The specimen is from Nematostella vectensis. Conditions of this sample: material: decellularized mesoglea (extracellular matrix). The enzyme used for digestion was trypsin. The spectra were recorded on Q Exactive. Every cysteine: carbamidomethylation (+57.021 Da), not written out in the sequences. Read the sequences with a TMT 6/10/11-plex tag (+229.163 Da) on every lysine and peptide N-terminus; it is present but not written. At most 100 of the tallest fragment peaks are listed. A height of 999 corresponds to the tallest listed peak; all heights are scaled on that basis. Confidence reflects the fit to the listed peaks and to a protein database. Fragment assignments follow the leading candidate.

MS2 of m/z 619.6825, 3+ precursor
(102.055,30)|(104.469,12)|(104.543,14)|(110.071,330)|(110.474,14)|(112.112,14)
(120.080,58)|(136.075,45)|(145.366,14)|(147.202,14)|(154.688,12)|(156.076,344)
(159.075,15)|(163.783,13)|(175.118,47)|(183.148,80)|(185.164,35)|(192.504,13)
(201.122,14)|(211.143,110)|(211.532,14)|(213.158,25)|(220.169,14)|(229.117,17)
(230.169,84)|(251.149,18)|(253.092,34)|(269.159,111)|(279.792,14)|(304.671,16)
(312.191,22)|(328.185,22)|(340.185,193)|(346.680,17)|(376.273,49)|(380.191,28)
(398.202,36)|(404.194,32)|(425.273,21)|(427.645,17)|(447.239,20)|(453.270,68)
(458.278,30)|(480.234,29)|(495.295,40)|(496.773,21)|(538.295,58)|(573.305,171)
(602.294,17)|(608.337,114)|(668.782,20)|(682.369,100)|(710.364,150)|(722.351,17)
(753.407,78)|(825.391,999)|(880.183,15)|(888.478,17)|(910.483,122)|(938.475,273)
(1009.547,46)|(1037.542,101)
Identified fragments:
Imm-E 102.055
Imm-H 110.071
y1 156.076
int. PL-CO 183.148
int. LV-CO 185.164
int. DL-CO 201.122
int. PL 211.143
int. LV 213.158
int. DL 229.117
intact tag 230.169
y2-H2O 251.149
int. DH 253.092
y2 269.159
y5^2 304.671
int. DLV 328.185
int. PLE 340.185
b4-H2O^2 346.680
y3-H2O 380.191
y3 398.202
b5-H2O^2 404.194
int. PLEL 453.270
b2 458.278
b3 573.305
y5 608.337
a4 682.369
b4 710.364
b5 825.391
a6 910.483
b6 938.475
a7 1009.547
b7 1037.542
Candidate peptides:
- VEDHDLVLVPLELH, 0.99
Mods: only the fixed ones
Elemental formula: C82[13C]4H138N19[15N]O25
Calculated mass: 1856.0247 Da
Precursor mass error: +0.5 ppm
Matched intensity: 83%
Bonds covered: 10 of 13
From protein: Gelsolin-like domain-containing protein (NEMVEDRAFT_v1g113215, A7SCC4)
Location: 399-412
Organism: Nematostella vectensis
Neutral mass: 1856.026 Da
Order taken from the database: V1-E2, L8-V9, P10-L11